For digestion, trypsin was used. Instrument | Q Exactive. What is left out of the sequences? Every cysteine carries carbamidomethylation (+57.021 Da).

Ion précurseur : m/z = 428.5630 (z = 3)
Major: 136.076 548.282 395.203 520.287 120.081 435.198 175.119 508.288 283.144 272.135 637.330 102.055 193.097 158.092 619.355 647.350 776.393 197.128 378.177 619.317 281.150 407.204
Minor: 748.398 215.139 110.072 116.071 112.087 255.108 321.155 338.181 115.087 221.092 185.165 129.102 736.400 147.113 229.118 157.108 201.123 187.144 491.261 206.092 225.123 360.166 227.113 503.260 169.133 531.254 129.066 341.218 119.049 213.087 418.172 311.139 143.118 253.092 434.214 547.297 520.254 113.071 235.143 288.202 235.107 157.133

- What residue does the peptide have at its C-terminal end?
  R = arginine.

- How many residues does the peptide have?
  The peptide has 10 residues.

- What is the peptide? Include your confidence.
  {"RDYLVEIGYR": "secure, 99%"}

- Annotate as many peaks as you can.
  [(136.076, "Y immonium"), (548.282, "b4"), (395.203, "y3"), (520.287, "a4"), (435.198, "b3"), (175.119, "y1"), (508.288, "y4"), (272.135, "b2"), (637.330, "y5"), (102.055, "E immonium"), (193.097, "internal GY-CO"), (158.092, "y1-NH3"), (619.355, "a5"), (647.350, "b5"), (776.393, "b6"), (378.177, "y3-NH3"), (619.317, "y5-H2O"), (407.204, "a3"), (748.398, "a6"), (112.087, "R-NH3 immonium"), (255.108, "b2-NH3"), (321.155, "y2-NH3"), (338.181, "y2"), (221.092, "internal GY"), (736.400, "y6"), (229.118, "internal VE"), (157.108, "y1-H2O"), (201.123, "internal VE-CO"), (491.261, "y4-NH3"), (531.254, "b4-NH3"), (418.172, "b3-NH3")]